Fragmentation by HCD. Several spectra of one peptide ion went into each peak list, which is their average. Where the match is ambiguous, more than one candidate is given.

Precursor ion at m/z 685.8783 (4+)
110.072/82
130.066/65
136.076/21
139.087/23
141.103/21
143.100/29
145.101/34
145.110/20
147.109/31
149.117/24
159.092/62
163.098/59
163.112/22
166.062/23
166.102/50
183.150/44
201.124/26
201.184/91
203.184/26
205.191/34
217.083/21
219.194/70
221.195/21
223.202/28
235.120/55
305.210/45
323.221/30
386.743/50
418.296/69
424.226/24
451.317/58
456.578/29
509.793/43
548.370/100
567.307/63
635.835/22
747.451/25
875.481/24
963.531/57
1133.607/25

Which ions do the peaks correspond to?
imm(H) 110.072 | tag ion 305.210 | b1 418.296 | y8^3 424.226 | y1 451.317 | y9^3 456.578 | y6^2 509.793 | y2 548.370 | y7^2 567.307 | y8^2 635.835 | b4 747.451 | b6 963.531 | y7 1133.607

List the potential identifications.
[+304.2054]-ITN[+0.9840]ITDVTPIPHN[+0.9840]GC[+57.0215]RPPK[+304.2054]
How sure: confident

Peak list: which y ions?
y1, y2, y6, y7, y8 and y9.